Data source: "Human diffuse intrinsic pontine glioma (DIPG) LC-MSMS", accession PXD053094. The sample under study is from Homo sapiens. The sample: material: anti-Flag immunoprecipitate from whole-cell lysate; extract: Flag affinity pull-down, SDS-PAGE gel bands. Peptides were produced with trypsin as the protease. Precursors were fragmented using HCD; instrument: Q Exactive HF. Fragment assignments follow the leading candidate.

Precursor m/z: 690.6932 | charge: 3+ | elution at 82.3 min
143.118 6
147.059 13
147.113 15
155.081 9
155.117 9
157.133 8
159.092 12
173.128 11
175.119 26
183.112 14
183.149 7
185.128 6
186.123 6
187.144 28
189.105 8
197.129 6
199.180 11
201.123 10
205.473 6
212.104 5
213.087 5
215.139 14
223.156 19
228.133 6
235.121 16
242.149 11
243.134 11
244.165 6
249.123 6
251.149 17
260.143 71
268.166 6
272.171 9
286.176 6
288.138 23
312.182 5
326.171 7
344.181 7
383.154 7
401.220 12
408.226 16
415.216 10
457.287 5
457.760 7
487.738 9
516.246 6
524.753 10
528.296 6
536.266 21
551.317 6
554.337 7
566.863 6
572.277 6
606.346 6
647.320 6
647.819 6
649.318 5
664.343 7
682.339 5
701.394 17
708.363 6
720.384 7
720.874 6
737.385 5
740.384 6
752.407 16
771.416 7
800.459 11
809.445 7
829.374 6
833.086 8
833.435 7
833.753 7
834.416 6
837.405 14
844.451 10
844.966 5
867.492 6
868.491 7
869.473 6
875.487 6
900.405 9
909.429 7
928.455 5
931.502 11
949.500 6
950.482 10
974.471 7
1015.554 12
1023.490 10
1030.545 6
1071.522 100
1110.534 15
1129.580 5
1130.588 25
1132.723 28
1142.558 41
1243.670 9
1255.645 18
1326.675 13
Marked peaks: 175.12 (y(1)); 708.36 (y(5)); 837.41 (y(6)); 974.47 (y(7)); 487.74 (y(7) 2+); 1071.52 (y(8)); 536.27 (y(8) 2+); 1142.56 (y(9)); 1255.65 (y(10)); 1326.68 (y(11)); 720.38 (y(12) 2+); 288.14 (b(2)); 401.22 (b(3)); 147.06 (a(1)); 260.14 (a(2)); 268.17 (internal TLA-H2O); 286.18 (internal TLA); 326.17 (internal LET-H2O); 344.18 (internal LET); 415.22 (internal ETLA)
Ranking:
- C[Propionamide]LLETLALAPHEEYIQR (very high)
Modifications: propionamide on C1 | Elemental formula: C92H148N24O28S | Calculated mass: 2069.0616 Da | Precursor error: -1.8 ppm | Backbone bonds with an ion: 11 of 16 | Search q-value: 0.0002 | Protein: Protein O-mannosyl-transferase TMTC3 (TMTC3, Q6ZXV5)